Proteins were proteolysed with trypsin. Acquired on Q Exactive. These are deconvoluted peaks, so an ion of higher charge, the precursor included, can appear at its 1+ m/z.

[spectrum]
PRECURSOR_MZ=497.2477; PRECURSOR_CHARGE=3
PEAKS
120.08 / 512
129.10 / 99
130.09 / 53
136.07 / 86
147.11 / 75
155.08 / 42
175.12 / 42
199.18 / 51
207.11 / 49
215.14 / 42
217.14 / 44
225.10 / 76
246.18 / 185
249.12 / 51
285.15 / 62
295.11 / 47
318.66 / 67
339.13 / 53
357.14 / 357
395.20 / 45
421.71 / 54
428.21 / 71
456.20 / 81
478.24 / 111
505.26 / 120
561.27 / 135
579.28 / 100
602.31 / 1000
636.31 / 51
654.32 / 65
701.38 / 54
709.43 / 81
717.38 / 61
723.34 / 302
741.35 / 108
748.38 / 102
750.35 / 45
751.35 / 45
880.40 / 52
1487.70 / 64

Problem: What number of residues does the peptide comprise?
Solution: Its length is 15 residues.

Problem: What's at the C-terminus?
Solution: Residue: lysine (K).

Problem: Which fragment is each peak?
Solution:
147.11,y1+ +K
246.18,y2+ +V
505.26,y5+ +GSD
602.31,y6+ +P
225.10,b2+ +HS
395.20,b4+ +IG
654.32,b7+ +TTG
741.35,b8+ +S
129.10,y1-H2O+
130.09,y1-NH3+
478.24,b5-H2O+
579.28,b6-H2O+
636.31,b7-H2O+
318.66,b7-H2O++
723.34,b8-H2O+
155.08,int(PG)
357.14,int(PGSD)
456.20,int(PGSDV)
120.08,Imm-F

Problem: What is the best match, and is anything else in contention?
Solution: HSIGTTGSFPGSDVK
Reliability: firm

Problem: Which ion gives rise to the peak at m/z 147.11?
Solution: Ion y1+ is the peak at m/z 147.11: the last residue (K), charge 1+.

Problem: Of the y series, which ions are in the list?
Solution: y1, y2, y5 and y6.

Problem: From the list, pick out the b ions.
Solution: b2, b4, b7 and b8.